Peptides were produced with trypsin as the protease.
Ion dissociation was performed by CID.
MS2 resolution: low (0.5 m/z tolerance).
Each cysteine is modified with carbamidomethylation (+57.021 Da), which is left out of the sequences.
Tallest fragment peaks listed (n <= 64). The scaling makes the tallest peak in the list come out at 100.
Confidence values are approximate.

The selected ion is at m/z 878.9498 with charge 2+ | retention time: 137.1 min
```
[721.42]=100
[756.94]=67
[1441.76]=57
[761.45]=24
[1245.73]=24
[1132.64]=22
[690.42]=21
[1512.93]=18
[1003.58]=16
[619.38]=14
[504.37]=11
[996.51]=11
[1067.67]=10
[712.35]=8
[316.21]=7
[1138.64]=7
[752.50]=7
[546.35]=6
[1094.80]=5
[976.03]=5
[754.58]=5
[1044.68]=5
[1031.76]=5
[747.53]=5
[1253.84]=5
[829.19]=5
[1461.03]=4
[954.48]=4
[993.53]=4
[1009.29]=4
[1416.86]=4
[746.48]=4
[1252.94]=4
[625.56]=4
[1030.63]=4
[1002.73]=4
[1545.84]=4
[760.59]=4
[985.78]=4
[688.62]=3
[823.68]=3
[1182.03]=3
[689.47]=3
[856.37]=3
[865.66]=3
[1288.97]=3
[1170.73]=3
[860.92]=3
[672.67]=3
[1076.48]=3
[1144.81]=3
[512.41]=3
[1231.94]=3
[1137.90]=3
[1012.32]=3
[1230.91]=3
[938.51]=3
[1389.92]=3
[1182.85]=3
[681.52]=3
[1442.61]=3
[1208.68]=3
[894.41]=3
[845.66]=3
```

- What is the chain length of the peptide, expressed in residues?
  Peptide length = 16 residues.

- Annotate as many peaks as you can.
  504.37 -> y4, 619.38 -> y5, 690.42 -> y6, 761.45 -> y7, 1003.58 -> y9, 1132.64 -> y10, 1245.73 -> y11, 1441.76 -> y13, 721.42 -> y13(2+), 1512.93 -> y14, 756.94 -> y14(2+), 316.21 -> b3, 512.41 -> b5, 625.56 -> b6, 754.58 -> b7, 996.51 -> b9, 1067.67 -> b10, 1138.64 -> b11, 1253.84 -> b12, 1416.86 -> b13, 1545.84 -> b14, 865.66 -> b8-H2O, 1442.61 -> y13 iso1

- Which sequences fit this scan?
  MIAPVLEELAADYEGK[Label:13C(6)15N(2)]
Reliability: 0.99